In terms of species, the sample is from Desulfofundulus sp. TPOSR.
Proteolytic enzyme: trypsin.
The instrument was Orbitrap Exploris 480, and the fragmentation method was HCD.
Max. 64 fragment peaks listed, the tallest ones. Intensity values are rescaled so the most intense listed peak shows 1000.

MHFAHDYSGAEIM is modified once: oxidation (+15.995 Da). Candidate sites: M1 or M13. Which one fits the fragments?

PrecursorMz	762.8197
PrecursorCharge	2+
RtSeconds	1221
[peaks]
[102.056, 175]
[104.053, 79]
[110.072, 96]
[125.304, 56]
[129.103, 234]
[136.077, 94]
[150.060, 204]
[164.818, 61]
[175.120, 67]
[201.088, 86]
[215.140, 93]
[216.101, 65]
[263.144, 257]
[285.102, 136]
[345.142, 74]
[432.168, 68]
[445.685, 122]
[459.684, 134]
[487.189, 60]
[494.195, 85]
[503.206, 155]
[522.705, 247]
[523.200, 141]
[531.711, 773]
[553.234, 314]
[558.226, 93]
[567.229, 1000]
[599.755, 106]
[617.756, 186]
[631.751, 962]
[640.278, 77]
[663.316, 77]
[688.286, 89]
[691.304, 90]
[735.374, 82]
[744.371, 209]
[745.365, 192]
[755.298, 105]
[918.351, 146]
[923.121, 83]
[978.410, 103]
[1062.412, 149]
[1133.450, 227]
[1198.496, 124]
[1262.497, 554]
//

Modification at M1 explains b9++ at 531.711, b10++ at 567.229 and b11++ at 631.751; modification at M13 does not. The modification is located at M1, i.e. M(ox)HFAHDYSGAEIM.

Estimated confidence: 0.85
Other contenders: MH(ox)FAHDYSGAEIM (prob. 0.10)
Ion assignments (best match): 150.060: y1+ +M, 263.144: y2+ +I, 285.102: b2+ +M(ox)H, 432.168: b3+ +F, 503.206: b4+ +A, 755.298: b6+ +HD, 918.351: b7+ +Y, 459.684: b7++, 1062.412: b9+ +SG, 531.711: b9++, 1133.450: b10+ +A, 567.229: b10++, 1262.497: b11+ +E, 631.751: b11++, 688.286: b12++ +I, 494.195: b8-H2O++, 522.705: b9-H2O++, 558.226: b10-H2O++, 1198.496: b11-CH4SO+, 201.088: int AE, 216.101: int SGA, 345.142: int SGAE, 102.056: immonium E, 104.053: immonium M, 110.072: immonium H, 136.077: immonium Y